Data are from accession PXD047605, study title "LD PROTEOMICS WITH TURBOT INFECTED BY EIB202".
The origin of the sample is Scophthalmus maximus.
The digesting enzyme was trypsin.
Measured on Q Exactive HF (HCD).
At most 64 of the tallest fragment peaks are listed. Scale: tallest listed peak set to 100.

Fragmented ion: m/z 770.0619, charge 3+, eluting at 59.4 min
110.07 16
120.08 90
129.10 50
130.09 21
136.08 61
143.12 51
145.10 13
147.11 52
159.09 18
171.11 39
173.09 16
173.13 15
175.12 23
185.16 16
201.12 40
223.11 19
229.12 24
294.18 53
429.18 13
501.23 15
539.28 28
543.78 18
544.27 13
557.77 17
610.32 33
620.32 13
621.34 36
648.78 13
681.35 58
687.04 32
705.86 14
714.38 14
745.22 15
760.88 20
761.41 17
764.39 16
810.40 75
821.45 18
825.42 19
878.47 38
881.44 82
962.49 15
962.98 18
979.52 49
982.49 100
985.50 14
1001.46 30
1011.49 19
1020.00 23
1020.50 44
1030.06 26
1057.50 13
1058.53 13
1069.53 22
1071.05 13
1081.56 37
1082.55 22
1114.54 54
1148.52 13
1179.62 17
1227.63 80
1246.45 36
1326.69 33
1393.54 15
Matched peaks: 982.49: y10, 120.08: imm(F), 881.44: y9, 1227.63: b11, 810.40: y8, 681.35: y7, 1114.54: b10, 294.18: y2, 147.11: y1, 143.12: a2, 129.10: y1-H2O, 1020.50: y19++ iso1, 201.12: int(VT), 171.11: b2, 1081.56: y11, 610.32: y6, 1326.69: b12, 1001.46: b9, 539.28: y5, 229.12: int(DI), 1020.00: y19++, 1069.53: y20++, 130.09: y1-NH3, 1011.49: y19-NH3++, 557.77: b10++, 764.39: parent-NH3+++, 173.09: int(TA), 962.49: y18++, 501.23: b9++, 173.13: int(VT-CO), 714.38: b13++, 705.86: b13-NH3++, 145.10: int(TA-CO)
Shortlist: {"GIVDTEDRDILVTAEAASTGFK": "99%"}
Modified residues: none
Elemental formula: C99H162N26O37
Precursor error: +1.9 ppm
Explained intensity: 66%
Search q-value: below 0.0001
Measured neutral mass: 2307.164 Da